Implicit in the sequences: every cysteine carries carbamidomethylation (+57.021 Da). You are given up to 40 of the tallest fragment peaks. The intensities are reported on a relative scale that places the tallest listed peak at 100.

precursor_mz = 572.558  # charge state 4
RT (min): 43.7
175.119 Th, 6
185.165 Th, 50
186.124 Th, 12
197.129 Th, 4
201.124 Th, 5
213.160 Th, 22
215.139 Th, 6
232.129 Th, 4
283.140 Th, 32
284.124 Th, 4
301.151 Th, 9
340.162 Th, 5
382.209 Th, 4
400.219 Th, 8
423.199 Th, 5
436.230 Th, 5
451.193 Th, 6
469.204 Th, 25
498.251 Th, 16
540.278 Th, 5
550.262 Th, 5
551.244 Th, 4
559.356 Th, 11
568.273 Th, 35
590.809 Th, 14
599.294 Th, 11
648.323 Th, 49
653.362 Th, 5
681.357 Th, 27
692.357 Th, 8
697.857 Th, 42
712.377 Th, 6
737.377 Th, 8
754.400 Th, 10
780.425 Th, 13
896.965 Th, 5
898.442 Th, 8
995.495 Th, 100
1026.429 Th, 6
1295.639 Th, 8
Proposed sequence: LVPGQGEVIVN[Deamidated]GKPGEIYFNR
Probability: 0.99
Lower-ranked matches: none
PTMs: deamidation on N11 | Monoisotopic mass: 2286.2008 Da | Explained intensity: 89% | Species: Synechocystis sp. | Observed mass: 2286.203 Da
Fragment assignments:
995.495 → y8
185.165 → a2
648.323 → y11(2+)
697.857 → y12(2+)
568.273 → int. PGQGEV
283.140 → int. PGQ
681.357 → b7
469.204 → int. PGQGE
213.160 → b2
498.251 → y8(2+)
590.809 → y10(2+)
780.425 → b8
186.124 → int. GK
599.294 → y4
754.400 → y13(2+)
301.151 → int. N[Deamidated]GK
898.442 → y7
692.357 → y19(3+)
400.219 → int. VN[Deamidated]GK
1295.639 → y11
712.377 → y5
175.119 → y1
436.230 → y3
653.362 → a7
896.965 → y16(2+)
340.162 → int. PGQG
382.209 → int. VPGQ
284.124 → int. PGE
197.129 → int. VP

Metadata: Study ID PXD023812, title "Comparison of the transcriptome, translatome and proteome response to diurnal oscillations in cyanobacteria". The sample was obtained from Synechocystis sp. PCC 6803 substr. GT-I. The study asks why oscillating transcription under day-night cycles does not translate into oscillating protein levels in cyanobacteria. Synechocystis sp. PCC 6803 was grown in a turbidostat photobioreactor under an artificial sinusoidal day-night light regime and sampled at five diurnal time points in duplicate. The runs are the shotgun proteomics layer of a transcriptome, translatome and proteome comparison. Cleavage enzyme: trypsin. Spectra were recorded on Q Exactive HF using HCD fragmentation.